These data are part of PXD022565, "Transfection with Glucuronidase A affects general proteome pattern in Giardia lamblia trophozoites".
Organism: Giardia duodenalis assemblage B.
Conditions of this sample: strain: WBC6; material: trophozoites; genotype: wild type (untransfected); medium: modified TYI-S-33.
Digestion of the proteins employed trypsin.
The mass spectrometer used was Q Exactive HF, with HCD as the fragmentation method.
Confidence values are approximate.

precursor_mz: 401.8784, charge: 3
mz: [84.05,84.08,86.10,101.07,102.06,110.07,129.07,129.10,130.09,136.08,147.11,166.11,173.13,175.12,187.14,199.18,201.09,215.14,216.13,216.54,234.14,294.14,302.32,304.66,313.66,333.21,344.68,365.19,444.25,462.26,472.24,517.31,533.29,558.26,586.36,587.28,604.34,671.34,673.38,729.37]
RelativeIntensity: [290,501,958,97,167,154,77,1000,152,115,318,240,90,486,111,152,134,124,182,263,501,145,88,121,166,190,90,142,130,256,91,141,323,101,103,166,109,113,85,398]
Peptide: LKDDQAAEVSK
Assignment confidence: 99%
PTMs: none
Elemental formula: C50H86N14O20
Calculated monoisotopic mass: 1202.6143 Da
Precursor mass error: -0.8 ppm
Intensity explained: 58%
Cleavages seen: 6 of 10
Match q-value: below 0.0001
From protein: Chromosome segregation protein SMC/ spindle pole protein (QR46_3938, A0A132NPS5)
Residues the ladder does not order: L1-D4, Q5-A6
Peaks accounted for:
m/z 147.11: y1
m/z 234.14: y2
m/z 333.21: y3
m/z 462.26: y4
m/z 533.29: y5
m/z 472.24: b4
m/z 671.34: b6
m/z 129.10: y1-H2O
m/z 130.09: y1-NH3
m/z 216.13: y2-H2O
m/z 444.25: y4-H2O
m/z 84.05: Imm-E-H2O
m/z 84.08: Imm-K-NH3
m/z 86.10: Imm-L/I
m/z 101.07: Imm-Q
m/z 102.06: Imm-E